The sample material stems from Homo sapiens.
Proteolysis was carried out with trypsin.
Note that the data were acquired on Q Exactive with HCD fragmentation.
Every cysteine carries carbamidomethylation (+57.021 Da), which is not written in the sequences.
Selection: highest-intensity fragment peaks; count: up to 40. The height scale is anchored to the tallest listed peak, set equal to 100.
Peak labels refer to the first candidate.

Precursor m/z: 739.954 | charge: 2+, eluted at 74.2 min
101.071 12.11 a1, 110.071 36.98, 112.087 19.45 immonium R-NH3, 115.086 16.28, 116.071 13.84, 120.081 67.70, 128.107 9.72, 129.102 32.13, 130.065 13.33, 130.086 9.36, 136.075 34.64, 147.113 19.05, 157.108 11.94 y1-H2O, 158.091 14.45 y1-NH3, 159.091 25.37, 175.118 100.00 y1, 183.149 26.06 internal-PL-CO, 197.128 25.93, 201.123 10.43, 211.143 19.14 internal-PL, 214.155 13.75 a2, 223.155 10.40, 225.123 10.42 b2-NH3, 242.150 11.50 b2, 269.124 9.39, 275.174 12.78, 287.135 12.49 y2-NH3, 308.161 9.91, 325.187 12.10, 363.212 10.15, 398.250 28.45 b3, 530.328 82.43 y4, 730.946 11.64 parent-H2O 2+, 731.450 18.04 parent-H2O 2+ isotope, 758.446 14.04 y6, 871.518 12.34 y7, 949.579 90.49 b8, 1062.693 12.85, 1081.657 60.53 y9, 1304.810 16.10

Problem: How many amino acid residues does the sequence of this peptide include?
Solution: 12 residues long.

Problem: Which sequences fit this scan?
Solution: QLRPLLLDLLER (almost certain)

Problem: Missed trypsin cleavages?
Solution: Missed sites: 0.

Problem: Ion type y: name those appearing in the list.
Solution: y1, y4, y6, y7 and y9.